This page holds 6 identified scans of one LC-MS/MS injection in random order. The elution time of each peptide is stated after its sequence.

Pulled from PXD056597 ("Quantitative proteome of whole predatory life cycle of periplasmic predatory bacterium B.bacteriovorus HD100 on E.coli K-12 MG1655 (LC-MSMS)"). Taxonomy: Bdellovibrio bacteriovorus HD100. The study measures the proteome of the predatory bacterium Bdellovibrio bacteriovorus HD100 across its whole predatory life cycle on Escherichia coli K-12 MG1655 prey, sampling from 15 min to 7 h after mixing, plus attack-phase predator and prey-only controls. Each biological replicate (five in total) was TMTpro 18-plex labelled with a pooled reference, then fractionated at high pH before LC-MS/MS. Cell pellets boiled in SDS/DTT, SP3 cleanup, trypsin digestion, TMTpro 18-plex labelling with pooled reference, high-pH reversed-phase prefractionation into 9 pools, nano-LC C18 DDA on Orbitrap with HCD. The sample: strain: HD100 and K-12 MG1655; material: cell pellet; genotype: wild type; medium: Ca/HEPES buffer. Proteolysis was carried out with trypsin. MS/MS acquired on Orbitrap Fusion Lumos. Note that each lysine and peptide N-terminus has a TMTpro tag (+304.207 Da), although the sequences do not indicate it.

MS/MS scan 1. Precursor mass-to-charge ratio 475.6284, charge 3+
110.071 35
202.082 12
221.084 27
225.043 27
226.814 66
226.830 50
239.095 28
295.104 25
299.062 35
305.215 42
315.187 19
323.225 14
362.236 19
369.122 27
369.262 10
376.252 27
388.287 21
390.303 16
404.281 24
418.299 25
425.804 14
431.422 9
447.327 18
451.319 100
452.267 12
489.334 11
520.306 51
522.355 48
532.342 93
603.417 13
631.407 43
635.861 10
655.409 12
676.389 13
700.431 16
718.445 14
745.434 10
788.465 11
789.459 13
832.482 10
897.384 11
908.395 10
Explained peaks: 451.319 is y1 +K, 522.355 is y2 +A, 418.299 is b1 +L, 532.342 is b3 +GG, 631.407 is b4 +V, 718.445 is b5 +S, 832.482 is b6 +N, 700.431 is b5-H2O, 390.303 is a1, 447.327 is a2, 603.417 is a4, 305.215 is intact tag
Interpretation: LGGVSNAAK (prob. 0.99)
tR = 50.7 min

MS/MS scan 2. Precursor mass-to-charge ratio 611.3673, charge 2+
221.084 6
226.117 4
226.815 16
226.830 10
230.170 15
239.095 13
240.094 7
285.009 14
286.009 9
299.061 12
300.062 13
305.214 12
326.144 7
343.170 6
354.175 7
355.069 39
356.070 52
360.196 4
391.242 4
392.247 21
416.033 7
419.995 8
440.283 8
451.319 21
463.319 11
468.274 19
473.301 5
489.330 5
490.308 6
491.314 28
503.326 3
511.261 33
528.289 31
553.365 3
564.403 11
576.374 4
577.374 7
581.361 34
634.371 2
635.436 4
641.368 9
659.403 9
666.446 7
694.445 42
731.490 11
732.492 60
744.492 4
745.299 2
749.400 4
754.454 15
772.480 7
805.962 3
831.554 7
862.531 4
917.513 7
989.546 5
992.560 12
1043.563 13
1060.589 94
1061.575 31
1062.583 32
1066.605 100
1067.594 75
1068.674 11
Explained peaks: 360.196 is y3 +GQR, 528.289 is y5 +PA, 641.368 is y6 +I, 754.454 is y7 +L, 468.274 is b1 +Y, 581.361 is b2 +L, 694.445 is b3 +I, 862.531 is b5 +PA, 343.170 is y3-NH3, 511.261 is y5-NH3, 440.283 is a1, 553.365 is a2, 666.446 is a3, 305.214 is intact tag
Interpretation: YLIPAGQR (prob. 0.95)
tR = 56.8 min

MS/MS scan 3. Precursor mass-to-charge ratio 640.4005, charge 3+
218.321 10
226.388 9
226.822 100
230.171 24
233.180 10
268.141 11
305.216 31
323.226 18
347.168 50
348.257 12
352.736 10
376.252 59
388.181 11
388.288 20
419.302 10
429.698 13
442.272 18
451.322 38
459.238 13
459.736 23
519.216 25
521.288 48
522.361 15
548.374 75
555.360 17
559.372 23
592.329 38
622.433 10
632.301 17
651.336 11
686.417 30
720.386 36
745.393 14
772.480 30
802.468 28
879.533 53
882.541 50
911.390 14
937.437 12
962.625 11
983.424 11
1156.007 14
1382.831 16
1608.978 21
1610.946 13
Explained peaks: 451.322 is y1 +K, 548.374 is y2 +P, 559.372 is y4(2+) +KH, 772.480 is y8(2+), 376.252 is b1 +A, 802.468 is b5, 686.417 is b7(2+) +KH, 348.257 is a1, 305.216 is intact tag
Interpretation: APLTDKHPK (prob. 0.95)
tR = 44.5 min

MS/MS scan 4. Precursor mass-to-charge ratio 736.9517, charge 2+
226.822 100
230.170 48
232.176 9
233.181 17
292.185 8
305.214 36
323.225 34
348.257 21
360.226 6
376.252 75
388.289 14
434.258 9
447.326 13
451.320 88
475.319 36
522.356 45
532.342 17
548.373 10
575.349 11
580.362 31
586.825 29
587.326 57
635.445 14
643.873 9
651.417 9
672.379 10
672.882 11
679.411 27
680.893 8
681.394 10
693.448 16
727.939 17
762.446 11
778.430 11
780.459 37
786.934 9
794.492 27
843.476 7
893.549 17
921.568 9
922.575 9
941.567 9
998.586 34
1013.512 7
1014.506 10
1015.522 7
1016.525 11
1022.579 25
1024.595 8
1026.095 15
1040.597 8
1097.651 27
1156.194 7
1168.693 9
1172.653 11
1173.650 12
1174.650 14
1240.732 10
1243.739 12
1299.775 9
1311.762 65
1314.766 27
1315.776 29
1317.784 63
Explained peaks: 451.320 is y1 +K, 580.362 is y2 +E, 693.448 is y3 +L, 794.492 is y4 +T, 941.567 is y5 +F, 998.586 is y6 +G, 1097.651 is y7 +V, 376.252 is b1 +A, 475.319 is b2 +V, 532.342 is b3 +G, 679.411 is b4 +F, 780.459 is b5 +T, 893.549 is b6 +L, 1022.579 is b7 +E, 762.446 is b5-H2O, 348.257 is a1, 447.326 is a2, 651.417 is a4, 727.939 is parent-H2O(2+), 305.214 is intact tag
Interpretation: AVGFTLEK (prob. 0.99)
tR = 70.4 min

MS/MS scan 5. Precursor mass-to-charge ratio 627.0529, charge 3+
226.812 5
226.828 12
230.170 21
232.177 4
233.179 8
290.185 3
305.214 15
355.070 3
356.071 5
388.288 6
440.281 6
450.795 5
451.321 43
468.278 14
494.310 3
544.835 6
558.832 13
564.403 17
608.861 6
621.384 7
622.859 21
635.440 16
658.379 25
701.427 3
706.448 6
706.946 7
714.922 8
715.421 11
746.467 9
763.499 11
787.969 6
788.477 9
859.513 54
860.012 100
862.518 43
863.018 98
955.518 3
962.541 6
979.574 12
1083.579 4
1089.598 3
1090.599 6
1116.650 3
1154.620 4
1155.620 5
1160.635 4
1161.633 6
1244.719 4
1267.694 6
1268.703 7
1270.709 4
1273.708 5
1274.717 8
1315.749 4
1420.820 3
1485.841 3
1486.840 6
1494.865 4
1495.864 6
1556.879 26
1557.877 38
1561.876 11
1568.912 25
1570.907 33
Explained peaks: 451.321 is y1 +K, 564.403 is y2 +I, 635.440 is y3 +A, 763.499 is y4 +Q, 979.574 is y6 +SE, 706.448 is y7(2+) +K, 468.278 is b1 +Y, 450.795 is b2(2+) +K, 494.310 is b3(2+) +S, 1116.650 is b4 +E, 558.832 is b4(2+), 1244.719 is b5 +Q, 622.859 is b5(2+), 1315.749 is b6 +A, 658.379 is b6(2+), 714.922 is b7(2+) +I, 746.467 is y4-NH3, 962.541 is y6-NH3, 440.281 is a1, 621.384 is parent-NH3(3+), 305.214 is intact tag, 706.946 is y7(2+)+i, 715.421 is b7(2+)+i
Interpretation: YKSEQAIK (prob. 0.99)
tR = 47.5 min

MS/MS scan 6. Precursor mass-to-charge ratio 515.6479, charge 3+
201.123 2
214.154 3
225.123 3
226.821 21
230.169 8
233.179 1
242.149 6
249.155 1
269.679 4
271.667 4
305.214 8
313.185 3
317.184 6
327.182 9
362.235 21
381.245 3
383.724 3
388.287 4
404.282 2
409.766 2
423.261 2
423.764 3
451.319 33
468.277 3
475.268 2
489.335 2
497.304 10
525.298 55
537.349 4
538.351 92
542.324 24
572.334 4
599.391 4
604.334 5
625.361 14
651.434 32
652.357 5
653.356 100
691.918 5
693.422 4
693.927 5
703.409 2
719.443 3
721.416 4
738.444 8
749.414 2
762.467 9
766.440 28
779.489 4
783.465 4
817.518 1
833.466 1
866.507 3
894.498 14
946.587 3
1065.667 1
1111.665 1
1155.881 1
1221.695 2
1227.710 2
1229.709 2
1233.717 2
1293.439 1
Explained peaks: 451.319 is y1 +K, 538.351 is y2 +S, 269.679 is y2(2+), 651.434 is y3 +I, 779.489 is y4 +Q, 362.235 is b1 +G, 525.298 is b2 +Y, 653.356 is b3 +Q, 766.440 is b4 +L, 894.498 is b5 +Q, 762.467 is y4-NH3, 381.245 is y4-H2O(2+), 749.414 is b4-NH3, 497.304 is a2, 625.361 is a3, 738.444 is a4, 866.507 is a5, 201.123 is internal IS, 214.154 is internal QL-CO, 242.149 is internal QL, 305.214 is intact tag
Interpretation: GYQLQISK (prob. 0.99)
tR = 61.7 min